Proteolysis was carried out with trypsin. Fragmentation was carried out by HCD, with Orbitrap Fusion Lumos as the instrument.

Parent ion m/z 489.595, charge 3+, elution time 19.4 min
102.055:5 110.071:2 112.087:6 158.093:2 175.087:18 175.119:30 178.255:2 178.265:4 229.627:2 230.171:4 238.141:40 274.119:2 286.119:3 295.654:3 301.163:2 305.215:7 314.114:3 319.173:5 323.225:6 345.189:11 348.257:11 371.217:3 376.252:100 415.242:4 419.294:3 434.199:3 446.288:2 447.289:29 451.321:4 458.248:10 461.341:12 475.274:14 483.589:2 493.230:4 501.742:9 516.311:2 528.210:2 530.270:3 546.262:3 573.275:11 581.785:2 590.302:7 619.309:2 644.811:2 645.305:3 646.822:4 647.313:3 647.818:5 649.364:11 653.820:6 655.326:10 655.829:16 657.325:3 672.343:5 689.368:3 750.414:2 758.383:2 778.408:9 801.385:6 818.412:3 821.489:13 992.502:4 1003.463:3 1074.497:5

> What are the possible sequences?
(+304.21)-AAW(+15.99)EVDSGRR
How sure: 90%
Competing matches: none found

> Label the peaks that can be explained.
175.12 is y1, 475.27 is y4, 238.14 is y4++, 590.30 is y5, 295.65 is y5++, 689.37 is y6, 345.19 is y6++, 818.41 is y7, 546.26 is y9++, 376.25 is b1, 447.29 is b2, 649.36 is b3, 778.41 is b4, 992.50 is b6, 158.09 is y1-NH3, 371.22 is y3-NH3, 458.25 is y4-NH3, 229.63 is y4-NH3++, 573.28 is y5-NH3, 672.34 is y6-NH3, 801.39 is y7-NH3, 1003.46 is y8-NH3, 501.74 is y8-H2O++, 1074.50 is y9-NH3, 348.26 is a1, 419.29 is a2, 750.41 is a4, 483.59 is parent-H2O+++, 274.12 is internal-AW(+15.99), 301.16 is internal-SGR, 102.06 is imm E, 112.09 is imm R-NH3, 305.22 is whole tag

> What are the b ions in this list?
b1, b2, b3, b4 and b6.

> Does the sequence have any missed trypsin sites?
1 missed: after R9.

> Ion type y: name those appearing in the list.
y1, y4, y5, y6, y7 and y9.